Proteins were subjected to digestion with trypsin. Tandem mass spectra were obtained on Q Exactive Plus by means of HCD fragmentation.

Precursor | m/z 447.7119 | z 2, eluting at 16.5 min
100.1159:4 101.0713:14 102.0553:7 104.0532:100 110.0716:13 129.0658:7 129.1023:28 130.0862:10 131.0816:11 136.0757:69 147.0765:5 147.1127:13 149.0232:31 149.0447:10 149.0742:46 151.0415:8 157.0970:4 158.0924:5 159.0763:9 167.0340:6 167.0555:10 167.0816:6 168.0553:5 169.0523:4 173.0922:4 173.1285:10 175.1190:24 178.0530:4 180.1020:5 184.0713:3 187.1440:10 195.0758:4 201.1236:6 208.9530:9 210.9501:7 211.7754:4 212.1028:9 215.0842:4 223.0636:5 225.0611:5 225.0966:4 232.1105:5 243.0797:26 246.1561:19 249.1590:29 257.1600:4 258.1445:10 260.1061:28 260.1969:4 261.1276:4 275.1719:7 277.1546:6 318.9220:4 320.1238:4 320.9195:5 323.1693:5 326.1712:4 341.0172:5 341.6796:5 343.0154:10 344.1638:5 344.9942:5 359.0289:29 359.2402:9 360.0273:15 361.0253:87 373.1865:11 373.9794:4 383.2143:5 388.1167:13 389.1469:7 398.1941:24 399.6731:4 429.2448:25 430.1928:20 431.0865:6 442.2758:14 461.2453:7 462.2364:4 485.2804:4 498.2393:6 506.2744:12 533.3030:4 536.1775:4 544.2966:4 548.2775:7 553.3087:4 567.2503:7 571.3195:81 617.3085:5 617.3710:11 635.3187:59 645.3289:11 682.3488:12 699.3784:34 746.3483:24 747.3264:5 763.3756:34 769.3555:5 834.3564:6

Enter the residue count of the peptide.
It contains 7 residues.

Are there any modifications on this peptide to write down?
Yes. Mods: oxidation on M4.

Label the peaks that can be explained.
175.1190  y1 +R
246.1561  y2 +A
359.2402  y3 +I
506.2744  y4 +M(ox)
635.3187  y5 +E
763.3756  y6 +Q
260.1061  b2 +MQ
389.1469  b3 +E
158.0924  y1-NH3
442.2758  y4-CH4SO
571.3195  y5-CH4SO
617.3085  y5-H2O
699.3784  y6-CH4SO
746.3483  y6-NH3
373.1865  y6-H2O 2+
243.0797  b2-NH3
232.1105  a2
101.0713  imm. Q
102.0553  imm. E
104.0532  imm. M

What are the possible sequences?
MQEM(ox)IAR
Confidence in the match: secure
Close rivals: none in contention

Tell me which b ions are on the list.
b2 and b3.